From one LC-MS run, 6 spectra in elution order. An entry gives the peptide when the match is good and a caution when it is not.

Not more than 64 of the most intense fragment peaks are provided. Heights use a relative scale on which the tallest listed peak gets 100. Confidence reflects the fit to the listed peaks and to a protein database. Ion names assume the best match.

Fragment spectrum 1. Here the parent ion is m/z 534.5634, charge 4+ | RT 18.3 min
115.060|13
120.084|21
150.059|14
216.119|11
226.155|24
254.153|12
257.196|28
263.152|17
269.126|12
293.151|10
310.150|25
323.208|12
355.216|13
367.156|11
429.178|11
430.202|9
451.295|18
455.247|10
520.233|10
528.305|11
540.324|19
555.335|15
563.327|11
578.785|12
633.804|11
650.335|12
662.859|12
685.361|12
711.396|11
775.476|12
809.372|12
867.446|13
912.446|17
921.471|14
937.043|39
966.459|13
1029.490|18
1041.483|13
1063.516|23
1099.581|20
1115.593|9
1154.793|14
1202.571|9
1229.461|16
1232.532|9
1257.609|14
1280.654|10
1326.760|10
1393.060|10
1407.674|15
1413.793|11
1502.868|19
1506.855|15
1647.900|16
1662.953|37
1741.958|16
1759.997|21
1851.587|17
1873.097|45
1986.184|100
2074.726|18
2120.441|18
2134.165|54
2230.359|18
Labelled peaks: 150.059 y1 +M, 1662.953 b15, 1759.997 b16 +P, 1873.097 b17 +L, 937.043 b17++, 1986.184 b18 +L, 323.208 internal-PKP
Proposed peptide: LPKPPKPVSKMRMATPLLM
Est. probability: 0.60

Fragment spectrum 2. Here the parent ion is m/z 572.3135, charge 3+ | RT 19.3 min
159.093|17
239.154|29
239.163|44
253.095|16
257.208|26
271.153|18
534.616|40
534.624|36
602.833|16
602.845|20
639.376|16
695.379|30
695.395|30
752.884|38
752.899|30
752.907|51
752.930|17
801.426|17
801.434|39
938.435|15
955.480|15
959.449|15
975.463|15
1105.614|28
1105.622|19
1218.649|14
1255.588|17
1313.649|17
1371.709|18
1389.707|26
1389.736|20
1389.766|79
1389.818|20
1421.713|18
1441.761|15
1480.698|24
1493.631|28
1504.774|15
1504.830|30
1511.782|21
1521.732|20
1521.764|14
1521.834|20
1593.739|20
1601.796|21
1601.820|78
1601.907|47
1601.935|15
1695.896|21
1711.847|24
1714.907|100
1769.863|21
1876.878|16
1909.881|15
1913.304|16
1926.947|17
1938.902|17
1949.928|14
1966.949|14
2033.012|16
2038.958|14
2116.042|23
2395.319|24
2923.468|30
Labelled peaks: 1105.614 y9, 602.845 y10++ +V, 1389.766 y12 +GQ, 695.379 y12++, 752.899 y13++ +D, 801.426 y14++ +P, 534.616 y14+++
Proposed peptide: LPDGQVITIGNERFR
Est. probability: 0.90
Molecular formula: C75H123N23O23 | Monoisotopic mass: 1713.9162 Da | Order taken from the database: G4-Q5, I7-R15

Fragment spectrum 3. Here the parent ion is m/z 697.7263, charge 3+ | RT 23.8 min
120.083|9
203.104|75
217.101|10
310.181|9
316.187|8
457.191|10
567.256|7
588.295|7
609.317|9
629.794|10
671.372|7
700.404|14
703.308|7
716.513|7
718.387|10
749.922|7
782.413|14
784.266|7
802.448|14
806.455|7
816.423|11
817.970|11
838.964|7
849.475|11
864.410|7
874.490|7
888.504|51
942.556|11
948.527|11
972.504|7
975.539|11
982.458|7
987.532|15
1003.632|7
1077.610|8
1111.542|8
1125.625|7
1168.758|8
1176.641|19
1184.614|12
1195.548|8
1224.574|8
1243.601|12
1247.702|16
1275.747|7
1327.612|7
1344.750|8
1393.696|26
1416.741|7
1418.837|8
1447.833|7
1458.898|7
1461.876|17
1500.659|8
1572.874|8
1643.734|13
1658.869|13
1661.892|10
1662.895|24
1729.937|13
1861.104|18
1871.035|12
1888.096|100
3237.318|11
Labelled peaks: 203.104 y2 +PS, 316.187 y3 +L, 700.404 b6, 942.556 b9 +GGK, 1176.641 b11 +YA, 1247.702 b12 +A, 718.387 b14++ +TS, 782.413 b15++ +Q, 1662.895 b16 +V, 888.504 b17++ +L, 1871.035 b18-H2O, 120.083 F immonium
Proposed peptide: FPSVLRGGKYAATSQVLLPS
Est. probability: 0.90
Molecular formula: C96H155N25O27 | Monoisotopic mass: 2090.1524 Da | Order taken from the database: F1-R6, G7-K9, Y10-A11, T13-S14, P19-S20

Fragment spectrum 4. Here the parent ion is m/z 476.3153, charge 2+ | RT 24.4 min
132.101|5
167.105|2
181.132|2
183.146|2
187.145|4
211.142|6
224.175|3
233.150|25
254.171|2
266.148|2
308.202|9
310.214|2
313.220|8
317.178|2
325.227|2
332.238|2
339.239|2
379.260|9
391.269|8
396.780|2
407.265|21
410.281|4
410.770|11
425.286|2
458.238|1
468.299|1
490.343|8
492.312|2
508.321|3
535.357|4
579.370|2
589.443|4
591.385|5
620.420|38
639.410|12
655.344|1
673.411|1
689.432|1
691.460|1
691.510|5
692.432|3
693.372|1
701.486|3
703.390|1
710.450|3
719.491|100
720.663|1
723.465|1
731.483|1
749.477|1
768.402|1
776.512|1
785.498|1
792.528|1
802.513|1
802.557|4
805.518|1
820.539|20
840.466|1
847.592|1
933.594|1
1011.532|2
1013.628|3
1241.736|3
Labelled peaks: 132.101 y1 +L, 233.150 y2 +T, 639.410 y6, 710.450 y7 +A, 313.220 b3 +KLA, 410.281 b4 +P, 254.171 b5++ +P, 620.420 b6 +L, 719.491 b7 +V, 820.539 b8 +T, 410.770 b8++, 692.432 y7-H2O, 805.518 y8-H2O, 224.175 b2-H2O, 701.486 b7-H2O, 802.513 b8-H2O, 308.202 internal-PPL, 310.214 internal-PLV, 407.265 internal-PPLV
Proposed peptide: KLAPPLVTL
Est. probability: 0.95
Molecular formula: C46H82N10O11 | Monoisotopic mass: 950.6165 Da | Order taken from the database: K1-L2

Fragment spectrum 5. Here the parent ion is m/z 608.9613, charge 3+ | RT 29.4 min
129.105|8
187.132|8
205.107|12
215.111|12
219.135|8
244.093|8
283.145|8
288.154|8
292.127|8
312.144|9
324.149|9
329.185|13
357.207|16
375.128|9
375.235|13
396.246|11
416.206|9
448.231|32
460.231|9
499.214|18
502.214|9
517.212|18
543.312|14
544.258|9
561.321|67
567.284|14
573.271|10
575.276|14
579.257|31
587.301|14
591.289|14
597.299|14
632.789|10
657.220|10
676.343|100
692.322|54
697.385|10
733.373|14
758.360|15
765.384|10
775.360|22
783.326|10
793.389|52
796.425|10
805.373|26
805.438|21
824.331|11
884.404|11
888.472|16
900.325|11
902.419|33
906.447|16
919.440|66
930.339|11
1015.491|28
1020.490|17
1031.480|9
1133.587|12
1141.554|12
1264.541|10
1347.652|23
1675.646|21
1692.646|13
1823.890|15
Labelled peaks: 292.127 y2 +SW, 448.231 y3 +R, 561.321 y4 +L, 676.343 y5 +D, 805.373 y6 +E, 919.440 y7 +N, 567.284 y9++ +TL, 692.322 b6, 906.447 b8 +TL, 1020.490 b9 +N, 575.276 b10++ +E, 632.789 b11++ +D, 543.312 y4-H2O, 1015.491 y8-NH3, 283.145 b3-H2O, 775.360 b7-H2O, 244.093 internal-NE, 329.185 internal-TLN
Proposed peptide: DGKDYLTLNEDLRSW
Est. probability: 0.99
Molecular formula: C80H121N21O28 | Monoisotopic mass: 1823.8690 Da | Order taken from the database: D1-L6, T7-L8, S14-W15

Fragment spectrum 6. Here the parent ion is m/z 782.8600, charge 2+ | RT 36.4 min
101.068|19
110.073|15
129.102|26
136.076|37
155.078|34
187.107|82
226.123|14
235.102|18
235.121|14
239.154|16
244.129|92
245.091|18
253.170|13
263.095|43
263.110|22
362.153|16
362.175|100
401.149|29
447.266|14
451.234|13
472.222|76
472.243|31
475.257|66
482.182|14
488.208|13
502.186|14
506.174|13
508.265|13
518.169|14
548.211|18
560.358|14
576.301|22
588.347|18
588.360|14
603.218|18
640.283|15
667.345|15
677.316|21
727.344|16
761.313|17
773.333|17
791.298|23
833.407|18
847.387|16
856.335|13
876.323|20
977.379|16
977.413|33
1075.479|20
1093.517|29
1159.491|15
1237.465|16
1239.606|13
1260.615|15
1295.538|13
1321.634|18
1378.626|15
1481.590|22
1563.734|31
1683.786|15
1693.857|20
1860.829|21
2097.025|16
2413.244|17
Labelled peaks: 187.107 y2 +PA, 244.129 y3 +G, 472.222 y5 +PM, 761.313 y8 +SSD, 876.323 y9 +D, 977.379 y10 +T, 362.175 b3 +FDV, 475.257 b4 +I, 588.347 b5 +I, 1093.517 b10, 1378.626 b13 +PMG, 245.091 b2-H2O, 1075.479 b10-H2O, 401.149 internal-DPMG
Proposed peptide: FDVIITDSSDPMGPA
Est. probability: 0.99
Molecular formula: C68H105N15O25S | Monoisotopic mass: 1563.7127 Da | Order taken from the database: F1-V3, S8-D10, P11-M12, P14-A15

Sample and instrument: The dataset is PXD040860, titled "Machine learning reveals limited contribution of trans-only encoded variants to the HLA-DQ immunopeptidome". Source species: Homo sapiens. Experimental condition: run type: fraction series; strain: IHW09093; material: HLA-homozygous B lymphoblastoid cells; medium: RPMI with 15% fetal bovine serum and sodium pyruvate; extract: HLA-DQ-bound peptides (SPVL3 antibody affinity eluate); fraction: RP-HPLC fraction 23. These peptides were analyzed without prior protease digestion. Mass spectrometer used: TripleTOF 5600.